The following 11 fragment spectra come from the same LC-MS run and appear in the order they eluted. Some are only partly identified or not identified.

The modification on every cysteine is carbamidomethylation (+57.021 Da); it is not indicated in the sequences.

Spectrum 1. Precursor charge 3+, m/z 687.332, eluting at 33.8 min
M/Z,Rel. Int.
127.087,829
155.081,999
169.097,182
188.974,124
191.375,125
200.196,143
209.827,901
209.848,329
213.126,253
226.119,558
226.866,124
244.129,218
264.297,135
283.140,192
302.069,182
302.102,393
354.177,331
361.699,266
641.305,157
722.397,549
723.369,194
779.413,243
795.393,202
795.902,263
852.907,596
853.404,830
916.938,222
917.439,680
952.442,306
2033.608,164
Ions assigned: none
Possible peptides: unknown
Observed mass: 2058.974 Da

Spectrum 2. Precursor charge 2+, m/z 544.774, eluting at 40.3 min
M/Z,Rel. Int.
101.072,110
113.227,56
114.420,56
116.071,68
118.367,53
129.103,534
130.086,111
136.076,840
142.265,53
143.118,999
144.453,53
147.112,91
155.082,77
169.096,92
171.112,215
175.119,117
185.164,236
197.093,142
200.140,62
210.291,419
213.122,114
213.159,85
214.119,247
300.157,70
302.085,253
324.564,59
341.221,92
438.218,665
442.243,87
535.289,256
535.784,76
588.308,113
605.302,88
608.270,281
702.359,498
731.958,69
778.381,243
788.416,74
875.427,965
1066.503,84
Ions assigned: y1 +K 147.112, y5 608.270, y7 +GI 778.381, y8 +P 875.427, y8^2 438.218, b2 +VN 214.119, y1-H2O 129.103, y1-NH3 130.086, b2-NH3 197.093
Possible peptides:
1. VNPGISEMNK - 0.85
2. another sequence or form - 0.15
Source protein: Terminase (BSQ49_05055, A0A3S6QS18)
Observed mass: 1087.533 Da
Residues whose order the peaks leave open: V1-N2, G4-I5, S6-N9

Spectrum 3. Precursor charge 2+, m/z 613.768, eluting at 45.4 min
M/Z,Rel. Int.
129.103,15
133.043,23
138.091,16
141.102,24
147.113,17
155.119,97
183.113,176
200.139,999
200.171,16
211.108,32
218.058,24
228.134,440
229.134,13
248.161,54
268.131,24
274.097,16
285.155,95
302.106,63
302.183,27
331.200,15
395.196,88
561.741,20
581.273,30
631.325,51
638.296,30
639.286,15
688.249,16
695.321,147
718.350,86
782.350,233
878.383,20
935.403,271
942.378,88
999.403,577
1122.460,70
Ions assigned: none
Possible peptides: no peptide assigned
Observed mass: 1225.521 Da

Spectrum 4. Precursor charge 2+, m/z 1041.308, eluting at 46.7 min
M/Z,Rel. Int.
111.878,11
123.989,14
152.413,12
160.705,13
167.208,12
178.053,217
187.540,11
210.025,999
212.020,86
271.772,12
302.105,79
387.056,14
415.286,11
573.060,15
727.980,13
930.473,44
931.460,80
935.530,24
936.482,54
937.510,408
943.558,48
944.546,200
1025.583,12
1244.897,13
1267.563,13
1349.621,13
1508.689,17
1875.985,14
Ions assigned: none
Possible peptides: unidentified
Observed mass: 2080.601 Da

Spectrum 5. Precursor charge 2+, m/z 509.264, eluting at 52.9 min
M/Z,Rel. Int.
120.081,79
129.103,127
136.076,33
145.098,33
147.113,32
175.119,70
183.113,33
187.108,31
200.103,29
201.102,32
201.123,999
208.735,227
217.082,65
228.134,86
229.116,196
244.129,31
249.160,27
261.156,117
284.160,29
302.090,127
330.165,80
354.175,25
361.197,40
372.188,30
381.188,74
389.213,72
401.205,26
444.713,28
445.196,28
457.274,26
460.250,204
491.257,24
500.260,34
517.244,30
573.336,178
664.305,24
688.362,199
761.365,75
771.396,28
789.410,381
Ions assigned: y1 +R 175.119, y4 +VDA 460.250, y5 +I 573.336, y7 +ES 789.410, b2 +DI 229.116, b4 +ES 445.196, y7-H2O 771.396, a2 201.123, a3 330.165, prec-H2O^2 500.260, internal ES 217.082
Possible peptides:
1. DIESIVDAR - 0.50
2. another sequence or form - 0.50
Observed mass: 1016.513 Da

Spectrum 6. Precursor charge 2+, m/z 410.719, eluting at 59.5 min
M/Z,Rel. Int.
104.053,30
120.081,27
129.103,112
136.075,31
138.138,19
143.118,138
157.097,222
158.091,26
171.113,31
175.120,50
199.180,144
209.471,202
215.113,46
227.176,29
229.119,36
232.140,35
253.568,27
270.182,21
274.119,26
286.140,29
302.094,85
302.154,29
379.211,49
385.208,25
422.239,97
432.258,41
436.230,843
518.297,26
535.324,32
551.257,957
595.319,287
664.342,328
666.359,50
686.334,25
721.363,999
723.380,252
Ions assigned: none
Possible peptides: unassigned
Observed mass: 819.423 Da

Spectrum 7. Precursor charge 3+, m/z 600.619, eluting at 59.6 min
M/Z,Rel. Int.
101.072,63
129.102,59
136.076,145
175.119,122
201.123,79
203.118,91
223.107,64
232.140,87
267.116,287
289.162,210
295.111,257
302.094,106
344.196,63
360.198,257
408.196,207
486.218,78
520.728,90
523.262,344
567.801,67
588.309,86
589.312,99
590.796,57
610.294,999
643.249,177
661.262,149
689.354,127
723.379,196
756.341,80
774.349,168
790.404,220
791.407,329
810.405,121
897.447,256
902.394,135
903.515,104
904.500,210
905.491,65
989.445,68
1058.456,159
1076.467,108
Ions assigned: y1 +R 175.119, y2 +G 232.140, y3 +G 289.162, y4 +A 360.198, y5 +Y 523.262, y6 +S 610.294, y7 +I 723.379, y8 +S 810.405, y9 +S 897.447, b5 661.262, b6 +L 774.349, b7 +Q 902.394, b8 +S 989.445, b9 +S 1076.467, b5-H2O 643.249, b6-H2O 756.341, b8-H2O^2 486.218, b9-H2O 1058.456, internal SI 201.123, Imm-Q 101.072, Imm-Y 136.076
Possible peptides:
1. EMREDLQSSISYAGGR selected as M+1 - 0.90
Observed mass: 1798.835 Da (M+1 peak)
Residues whose order the peaks leave open: E1-D5

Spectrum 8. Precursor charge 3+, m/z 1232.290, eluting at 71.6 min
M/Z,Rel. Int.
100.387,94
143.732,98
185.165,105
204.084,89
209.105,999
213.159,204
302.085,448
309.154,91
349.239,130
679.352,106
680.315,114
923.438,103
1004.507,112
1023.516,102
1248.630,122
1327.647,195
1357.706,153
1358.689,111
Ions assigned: y6 680.315, y9 +PIN 1004.507, y12 +PQK 1357.706, y12^2 679.352, y22^2 1248.630, y24^2 +GT 1327.647, b2 +IV 213.159, b10-H2O 1023.516, a2 185.165
Possible peptides:
1. IVFSSTAATYGTPEQTPIKETDPQKPINPYGESK - 0.60
2. another sequence or form - 0.40
Observed mass: 3693.848 Da

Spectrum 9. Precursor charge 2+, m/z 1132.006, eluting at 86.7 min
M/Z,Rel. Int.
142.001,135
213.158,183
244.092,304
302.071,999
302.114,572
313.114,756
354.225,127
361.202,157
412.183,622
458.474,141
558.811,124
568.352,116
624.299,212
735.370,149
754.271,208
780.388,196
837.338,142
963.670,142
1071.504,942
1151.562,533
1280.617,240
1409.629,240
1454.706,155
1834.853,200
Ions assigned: y5 624.299, y7 +GV 780.388, y11 1151.562, y12 +E 1280.617, y13 +E 1409.629, b2 +NE 244.092, b3-H2O 313.114, b4-H2O 412.183, b7-NH3 837.338
Possible peptides:
1. NESVFNYEEGSNLGVTDNFK - 0.90
Source protein: GntR family transcriptional regulator (BSQ49_09975, A0A3Q8CY22)
Observed mass: 2261.997 Da
Residues whose order the peaks leave open: N1-E2, S3-Y7, G10-L13, G14-V15, T16-K20

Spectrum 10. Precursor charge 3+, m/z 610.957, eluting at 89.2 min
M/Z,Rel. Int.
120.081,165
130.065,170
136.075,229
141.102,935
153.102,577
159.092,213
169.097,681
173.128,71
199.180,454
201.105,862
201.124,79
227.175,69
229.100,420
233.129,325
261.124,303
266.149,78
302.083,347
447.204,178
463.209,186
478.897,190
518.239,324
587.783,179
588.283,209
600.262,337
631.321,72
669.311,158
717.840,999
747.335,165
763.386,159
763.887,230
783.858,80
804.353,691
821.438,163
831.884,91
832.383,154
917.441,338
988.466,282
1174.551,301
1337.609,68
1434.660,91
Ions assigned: none
Possible peptides: no peptide assigned
Observed mass: 1829.849 Da

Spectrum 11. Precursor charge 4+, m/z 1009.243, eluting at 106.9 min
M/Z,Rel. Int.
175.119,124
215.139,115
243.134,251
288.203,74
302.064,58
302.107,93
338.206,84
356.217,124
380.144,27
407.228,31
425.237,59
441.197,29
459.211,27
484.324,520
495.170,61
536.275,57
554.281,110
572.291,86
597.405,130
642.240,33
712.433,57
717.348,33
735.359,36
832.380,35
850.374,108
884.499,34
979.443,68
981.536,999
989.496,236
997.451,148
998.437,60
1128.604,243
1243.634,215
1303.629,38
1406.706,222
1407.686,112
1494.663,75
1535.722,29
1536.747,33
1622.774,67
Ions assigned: none
Possible peptides: none found
Observed mass: 4032.943 Da

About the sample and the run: Sample details: organism: Liquorilactobacillus hordei; strain: TMW 1.1822; material: whole culture cells; treatment: none (single culture); time: 10 hour; medium: water kefir medium. Protease used: trypsin. Instrument = Q Exactive HF; fragmentation = HCD.